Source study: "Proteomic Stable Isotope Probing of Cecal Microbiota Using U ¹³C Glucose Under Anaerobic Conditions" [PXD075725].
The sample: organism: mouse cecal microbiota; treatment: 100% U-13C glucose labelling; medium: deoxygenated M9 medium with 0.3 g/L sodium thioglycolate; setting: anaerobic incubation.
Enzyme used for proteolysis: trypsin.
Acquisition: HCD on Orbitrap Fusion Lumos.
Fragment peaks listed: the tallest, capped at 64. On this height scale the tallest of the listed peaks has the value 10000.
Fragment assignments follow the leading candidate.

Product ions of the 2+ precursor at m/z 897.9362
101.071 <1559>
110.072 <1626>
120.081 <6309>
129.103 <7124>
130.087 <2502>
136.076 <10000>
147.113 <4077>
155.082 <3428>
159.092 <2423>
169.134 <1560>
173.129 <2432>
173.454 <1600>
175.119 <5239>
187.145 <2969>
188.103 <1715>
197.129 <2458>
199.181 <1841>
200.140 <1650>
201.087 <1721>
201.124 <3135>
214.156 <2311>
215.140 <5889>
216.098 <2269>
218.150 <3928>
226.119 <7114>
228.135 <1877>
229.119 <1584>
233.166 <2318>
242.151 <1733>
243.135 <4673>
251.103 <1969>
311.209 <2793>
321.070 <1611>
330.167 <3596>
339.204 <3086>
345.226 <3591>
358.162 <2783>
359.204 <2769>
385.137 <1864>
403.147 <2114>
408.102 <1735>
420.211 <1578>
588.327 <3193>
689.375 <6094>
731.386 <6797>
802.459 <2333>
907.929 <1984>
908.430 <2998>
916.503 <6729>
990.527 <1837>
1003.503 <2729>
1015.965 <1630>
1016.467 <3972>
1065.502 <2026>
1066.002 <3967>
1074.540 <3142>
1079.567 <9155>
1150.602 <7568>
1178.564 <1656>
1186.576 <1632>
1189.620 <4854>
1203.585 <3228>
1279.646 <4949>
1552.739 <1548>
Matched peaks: y1 = 175.12, y3 = 345.23, y5 = 588.33, y6 = 689.38, y7 = 802.46, y8 = 916.50, y9 = 1079.57, y10 = 1150.60, y11 = 1279.65, y14 = 1552.74, b2 = 243.14, b3 = 358.16, a2 = 215.14, a3 = 330.17, internal EDSA = 403.15, Imm-Y = 136.08, Imm-W = 159.09
Top candidate: IEDSAEAYNITGWGLR (prob. 99%)
Error: -0.3 ppm | Share of listed intensity explained: 39% | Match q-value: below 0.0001 | Measured neutral mass: 1793.858 Da